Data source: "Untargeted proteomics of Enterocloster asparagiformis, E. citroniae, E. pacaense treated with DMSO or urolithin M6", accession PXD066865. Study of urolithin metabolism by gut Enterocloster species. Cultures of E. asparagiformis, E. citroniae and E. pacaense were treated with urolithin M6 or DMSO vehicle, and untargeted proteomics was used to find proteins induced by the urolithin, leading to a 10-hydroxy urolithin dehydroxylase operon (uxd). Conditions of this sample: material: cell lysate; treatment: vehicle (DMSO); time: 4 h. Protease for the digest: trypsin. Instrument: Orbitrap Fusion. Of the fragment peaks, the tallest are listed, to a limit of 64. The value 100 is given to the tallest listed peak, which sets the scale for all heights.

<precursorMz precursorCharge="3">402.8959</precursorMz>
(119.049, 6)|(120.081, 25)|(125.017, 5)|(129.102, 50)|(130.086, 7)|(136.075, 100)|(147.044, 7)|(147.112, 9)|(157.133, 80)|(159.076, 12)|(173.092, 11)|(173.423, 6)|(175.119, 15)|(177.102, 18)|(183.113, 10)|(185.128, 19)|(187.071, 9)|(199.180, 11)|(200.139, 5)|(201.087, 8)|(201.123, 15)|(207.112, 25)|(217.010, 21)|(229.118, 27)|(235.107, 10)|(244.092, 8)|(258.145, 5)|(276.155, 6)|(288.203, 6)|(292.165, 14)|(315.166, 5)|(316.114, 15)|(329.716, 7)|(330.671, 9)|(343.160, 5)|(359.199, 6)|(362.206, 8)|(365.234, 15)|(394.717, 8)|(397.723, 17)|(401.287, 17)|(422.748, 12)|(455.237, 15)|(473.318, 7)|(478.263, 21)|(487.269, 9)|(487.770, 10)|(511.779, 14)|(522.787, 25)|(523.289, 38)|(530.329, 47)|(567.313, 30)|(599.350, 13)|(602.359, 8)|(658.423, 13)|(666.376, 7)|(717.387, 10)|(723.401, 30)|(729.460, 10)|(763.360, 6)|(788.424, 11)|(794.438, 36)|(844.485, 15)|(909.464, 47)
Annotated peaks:
147.112	y1
276.155	y2
567.313	y4
666.376	y5
723.401	y6
362.206	y6^2
794.438	y7
397.723	y7^2
909.464	y8
455.237	y8^2
511.779	y9^2
185.128	b2
129.102	y1-H2O
130.086	y1-NH3
258.145	y2-H2O
523.289	b6-H2O
157.133	a2
159.076	DA-CO internal
187.071	DA internal
201.123	ID-CO internal
229.118	ID internal
244.092	DAG internal
292.165	YK internal
343.160	DAGV internal
136.075	immonium Y
Best match: ALIDAGVYKEK, very strong, 99%
Modified residues: none
Formula: C55H91N13O17
Calculated monoisotopic mass: 1205.6656 Da
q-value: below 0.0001
From protein: Sugar phosphate nucleotidyltransferase (WMQ36_11645, A0ABV1D5H9)
Protein's organism: Enterocloster hominis
Precursor neutral mass: 1205.666 Da